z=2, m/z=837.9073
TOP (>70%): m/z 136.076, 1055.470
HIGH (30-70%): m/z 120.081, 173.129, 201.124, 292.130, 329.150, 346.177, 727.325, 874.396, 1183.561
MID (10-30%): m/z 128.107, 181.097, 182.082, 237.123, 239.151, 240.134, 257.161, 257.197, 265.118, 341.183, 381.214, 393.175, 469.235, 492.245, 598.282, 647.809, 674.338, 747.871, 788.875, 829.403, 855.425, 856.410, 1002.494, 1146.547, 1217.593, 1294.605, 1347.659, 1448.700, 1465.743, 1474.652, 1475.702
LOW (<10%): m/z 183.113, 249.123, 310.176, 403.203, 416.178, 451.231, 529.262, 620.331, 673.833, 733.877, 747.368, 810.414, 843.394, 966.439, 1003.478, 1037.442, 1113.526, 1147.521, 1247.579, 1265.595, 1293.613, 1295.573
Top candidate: VTYQKPDKQEEFY, secure
Mods: none
Monoisotopic mass: 1673.7937 Da
Error: +3.8 ppm
Matched intensity: 55%
Bonds covered: 6 of 12
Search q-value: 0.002
Protein: Syndecan-3 (SDC3, O75056)
Protein positions: 429-441
Protein's organism: Homo sapiens
Precursor neutral mass: 1673.800 Da
Explained peaks:
120.08  F immonium
136.08  Y immonium
173.13  a(2)
182.08  y(1)
183.11  b(2)-H2O
201.12  b(2)
237.12  int. TY-CO
257.16  int. QK
265.12  int. TY
292.13  int. YQ
329.15  y(2)
341.18  int. KPD
346.18  b(3)-H2O
393.18  int. TYQ
492.25  b(4)
598.28  int. PDKQE
673.83  b(11)(2+)
727.33  int. PDKQEE
747.37  b(12)(2+)
843.39  y(6)
1055.47  y(8)
1183.56  y(9)
1293.61  y(10)-H2O
1294.61  y(10)-NH3

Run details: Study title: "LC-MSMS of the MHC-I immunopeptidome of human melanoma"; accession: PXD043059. The sample was sourced from Homo sapiens. The sample: extract: MHC class I immunoprecipitated peptides. Sample preparation did not include digestion with a protease. For these measurements the instrument was orbitrap.